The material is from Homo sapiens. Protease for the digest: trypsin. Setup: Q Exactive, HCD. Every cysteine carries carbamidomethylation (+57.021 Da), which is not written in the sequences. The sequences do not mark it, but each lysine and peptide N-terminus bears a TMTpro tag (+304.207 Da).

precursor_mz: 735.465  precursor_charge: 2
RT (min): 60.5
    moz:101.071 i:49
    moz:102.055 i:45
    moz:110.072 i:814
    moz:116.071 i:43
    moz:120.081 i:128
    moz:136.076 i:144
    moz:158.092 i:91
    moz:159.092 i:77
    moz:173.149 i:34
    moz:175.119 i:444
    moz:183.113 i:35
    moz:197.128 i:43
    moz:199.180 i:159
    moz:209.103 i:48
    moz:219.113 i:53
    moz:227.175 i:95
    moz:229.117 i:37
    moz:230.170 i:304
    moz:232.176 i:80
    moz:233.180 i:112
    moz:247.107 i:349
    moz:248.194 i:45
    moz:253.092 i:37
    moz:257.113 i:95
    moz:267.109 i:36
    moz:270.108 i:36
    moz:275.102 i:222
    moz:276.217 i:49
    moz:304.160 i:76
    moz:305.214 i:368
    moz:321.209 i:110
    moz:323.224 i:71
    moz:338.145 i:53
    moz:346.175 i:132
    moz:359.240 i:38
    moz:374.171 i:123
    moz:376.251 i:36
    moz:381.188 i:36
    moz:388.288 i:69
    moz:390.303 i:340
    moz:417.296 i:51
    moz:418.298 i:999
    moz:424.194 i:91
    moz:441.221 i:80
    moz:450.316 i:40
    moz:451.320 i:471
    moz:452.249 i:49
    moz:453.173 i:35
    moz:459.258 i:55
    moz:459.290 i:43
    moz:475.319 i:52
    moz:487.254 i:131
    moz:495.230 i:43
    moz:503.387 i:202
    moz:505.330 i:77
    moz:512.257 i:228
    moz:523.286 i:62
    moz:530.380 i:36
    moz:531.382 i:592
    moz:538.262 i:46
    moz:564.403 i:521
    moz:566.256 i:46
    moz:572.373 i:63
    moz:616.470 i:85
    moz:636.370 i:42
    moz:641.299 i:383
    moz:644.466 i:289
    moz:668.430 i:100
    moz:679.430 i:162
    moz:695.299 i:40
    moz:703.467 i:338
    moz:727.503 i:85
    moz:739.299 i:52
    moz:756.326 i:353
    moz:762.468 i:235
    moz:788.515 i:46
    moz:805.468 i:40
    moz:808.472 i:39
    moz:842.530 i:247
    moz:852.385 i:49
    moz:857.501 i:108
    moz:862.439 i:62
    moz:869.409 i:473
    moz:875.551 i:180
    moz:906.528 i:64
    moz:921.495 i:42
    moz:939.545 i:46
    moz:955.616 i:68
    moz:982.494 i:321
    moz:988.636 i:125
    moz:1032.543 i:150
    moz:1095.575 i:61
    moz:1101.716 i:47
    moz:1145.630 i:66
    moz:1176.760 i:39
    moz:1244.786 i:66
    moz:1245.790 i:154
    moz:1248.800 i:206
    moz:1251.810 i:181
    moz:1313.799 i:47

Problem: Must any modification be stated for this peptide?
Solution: Yes, the peptide bears oxidation on M4.

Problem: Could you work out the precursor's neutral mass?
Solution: Applying (m/z − 1.00728) × 2 yields 1468.915 Da.

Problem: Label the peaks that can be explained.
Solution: 451.320 -> y1, 564.403 -> y2, 679.430 -> y3, 939.545 -> y5, 418.298 -> b1, 531.382 -> b2, 644.466 -> b3, 906.528 -> b5, 762.468 -> y4-CH4SO, 875.551 -> y5-CH4SO, 988.636 -> y6-CH4SO, 727.503 -> b4-CH4SO, 842.530 -> b5-CH4SO, 955.616 -> b6-CH4SO, 390.303 -> a1, 503.387 -> a2, 616.470 -> a3, 703.467 -> precursor-CH4SO(2+), 305.214 -> whole tag

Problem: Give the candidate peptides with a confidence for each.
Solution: LILM(+15.99)DLK [99%]

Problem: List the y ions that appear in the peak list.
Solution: y1, y2, y3 and y5.

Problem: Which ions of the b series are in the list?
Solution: b1, b2, b3 and b5.